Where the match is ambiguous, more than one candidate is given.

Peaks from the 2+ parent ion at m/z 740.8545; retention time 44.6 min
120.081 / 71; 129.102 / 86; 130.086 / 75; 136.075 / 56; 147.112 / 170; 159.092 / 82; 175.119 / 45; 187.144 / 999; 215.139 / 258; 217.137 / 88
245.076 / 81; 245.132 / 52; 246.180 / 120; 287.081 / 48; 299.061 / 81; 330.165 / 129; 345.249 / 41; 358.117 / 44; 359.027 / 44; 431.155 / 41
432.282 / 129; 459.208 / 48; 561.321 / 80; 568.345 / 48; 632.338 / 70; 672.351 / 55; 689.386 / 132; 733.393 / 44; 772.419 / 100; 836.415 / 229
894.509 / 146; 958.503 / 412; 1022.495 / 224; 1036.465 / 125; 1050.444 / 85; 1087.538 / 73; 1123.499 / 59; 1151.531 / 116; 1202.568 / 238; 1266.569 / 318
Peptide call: TLDEWM[Oxidation]QESVVK
How sure: very strong
Modifications: oxidation on M6; Chemical formula: C64H101N15O23S; Calculated mass: 1479.6915 Da; Precursor error: +2.0 ppm; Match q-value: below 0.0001; Species: Sordaria macrospora; Precursor neutral mass: 1479.694 Da; Stretches of unproven order: T1-L2
Annotated peaks:
120.081 / 71 <?>; 129.102 / 86 <y1-H2O>; 130.086 / 75 <y1-NH3>; 136.075 / 56 <?>; 147.112 / 170 <y1>; 159.092 / 82 <W immonium>; 175.119 / 45 <?>; 187.144 / 999 <a2>; 215.139 / 258 <b2>; 217.137 / 88 <?>
245.076 / 81 <int. DE>; 245.132 / 52 <?>; 246.180 / 120 <y2>; 287.081 / 48 <?>; 299.061 / 81 <?>; 330.165 / 129 <b3>; 345.249 / 41 <y3>; 358.117 / 44 <?>; 359.027 / 44 <?>; 431.155 / 41 <int. DEW>
432.282 / 129 <y4>; 459.208 / 48 <b4>; 561.321 / 80 <y5>; 568.345 / 48 <?>; 632.338 / 70 <?>; 672.351 / 55 <y6-NH3>; 689.386 / 132 <y6>; 733.393 / 44 <?>; 772.419 / 100 <y7-CH4SO>; 836.415 / 229 <y7>
894.509 / 146 <?>; 958.503 / 412 <y8-CH4SO>; 1022.495 / 224 <y8>; 1036.465 / 125 <?>; 1050.444 / 85 <?>; 1087.538 / 73 <y9-CH4SO>; 1123.499 / 59 <?>; 1151.531 / 116 <y9>; 1202.568 / 238 <y10-CH4SO>; 1266.569 / 318 <y10>

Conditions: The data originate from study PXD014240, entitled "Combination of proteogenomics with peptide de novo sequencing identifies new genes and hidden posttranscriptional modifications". Origin (species): Sordaria macrospora. Sample conditions: strain: R19027 (wild type); genotype: wild type; genome: PRJNA391581; material: mycelium; time: 7 days; medium: BMM liquid medium; method: trypsin digestion, pH 8. The digesting enzyme was trypsin.